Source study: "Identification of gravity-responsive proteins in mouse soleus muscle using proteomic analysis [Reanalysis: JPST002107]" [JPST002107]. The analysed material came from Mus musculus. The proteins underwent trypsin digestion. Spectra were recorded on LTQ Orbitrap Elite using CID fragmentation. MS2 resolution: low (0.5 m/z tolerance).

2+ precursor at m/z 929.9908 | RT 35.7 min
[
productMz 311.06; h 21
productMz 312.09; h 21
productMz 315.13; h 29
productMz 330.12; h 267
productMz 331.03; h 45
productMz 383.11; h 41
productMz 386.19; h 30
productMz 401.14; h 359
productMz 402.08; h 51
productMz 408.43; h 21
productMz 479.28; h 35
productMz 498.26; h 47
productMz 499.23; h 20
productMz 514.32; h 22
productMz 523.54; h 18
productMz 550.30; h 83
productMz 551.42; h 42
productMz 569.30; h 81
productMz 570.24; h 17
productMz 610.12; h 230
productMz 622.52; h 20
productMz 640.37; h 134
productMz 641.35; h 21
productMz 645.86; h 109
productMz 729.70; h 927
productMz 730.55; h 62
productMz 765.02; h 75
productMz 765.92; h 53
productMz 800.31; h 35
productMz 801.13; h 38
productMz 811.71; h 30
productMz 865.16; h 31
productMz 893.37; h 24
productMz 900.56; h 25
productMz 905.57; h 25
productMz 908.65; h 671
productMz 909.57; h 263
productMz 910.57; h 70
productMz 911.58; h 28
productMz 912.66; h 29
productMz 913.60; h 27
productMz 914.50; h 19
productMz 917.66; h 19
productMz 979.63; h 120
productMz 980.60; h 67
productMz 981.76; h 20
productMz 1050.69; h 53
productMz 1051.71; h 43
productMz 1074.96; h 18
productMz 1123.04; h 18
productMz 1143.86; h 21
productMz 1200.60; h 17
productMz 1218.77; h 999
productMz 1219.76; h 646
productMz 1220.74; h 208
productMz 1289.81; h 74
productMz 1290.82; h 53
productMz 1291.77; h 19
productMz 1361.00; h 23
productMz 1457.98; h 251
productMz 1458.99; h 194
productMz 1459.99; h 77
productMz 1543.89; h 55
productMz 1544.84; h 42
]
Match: [+43.0058]-SEAAPAAPAAAPPAEKAPAK, probability 90%
Modified residues: carbamylation on the N-terminus
Calculated mass: 1857.9585 Da
Mass error: +4.6 ppm
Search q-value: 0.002
Source protein: Histone H1.2 (H1-2, P15864)
Protein positions: 2-21
Organism: Mus musculus
Stretches of unproven order: E2-A3, P5-A6, P8-A9, P12-E15, P18-K20
Fragment ions:
386.19	y4
514.32	y5
610.12	y13++
641.35	b7
645.86	y14++
729.70	y16++
765.02	y17++
865.16	y19++
908.65	y9
909.57	y9 isotope
979.63	y10
980.60	y10 isotope
1050.69	y11
1051.71	y11 isotope
1218.77	y13
1219.76	y13 isotope
1289.81	y14
1290.82	y14 isotope
1457.98	y16
1458.99	y16 isotope
1544.84	b17